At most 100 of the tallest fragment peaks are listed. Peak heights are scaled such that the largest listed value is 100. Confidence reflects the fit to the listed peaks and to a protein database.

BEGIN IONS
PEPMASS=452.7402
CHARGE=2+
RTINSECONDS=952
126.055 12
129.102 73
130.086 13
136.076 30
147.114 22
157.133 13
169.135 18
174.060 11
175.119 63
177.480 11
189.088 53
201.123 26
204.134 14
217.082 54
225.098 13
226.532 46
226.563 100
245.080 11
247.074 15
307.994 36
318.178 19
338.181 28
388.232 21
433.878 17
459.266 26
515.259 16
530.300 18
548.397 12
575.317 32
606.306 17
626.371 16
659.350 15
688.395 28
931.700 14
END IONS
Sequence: SELGTVNGK
Estimated confidence: 99%
PTMs: none
Formula: C37H65N11O15
Theoretical neutral mass: 903.4662 Da
Precursor mass error: -0.3 ppm
Explained intensity: 34%
Cleavages seen: 5 of 8
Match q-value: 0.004
Precursor neutral mass: 903.466 Da
Interpreted peaks: 129.102: y1-H2O, 130.086: y1-NH3, 147.114: y1, 189.088: a2, 204.134: y2, 217.082: b2, 318.178: y3, 575.317: y6, 688.395: y7

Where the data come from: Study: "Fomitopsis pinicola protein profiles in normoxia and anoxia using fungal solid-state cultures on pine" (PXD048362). Organism of origin: Fomitopsis pinicola. enzyme=trypsin. MS used: Orbitrap Exploris 480.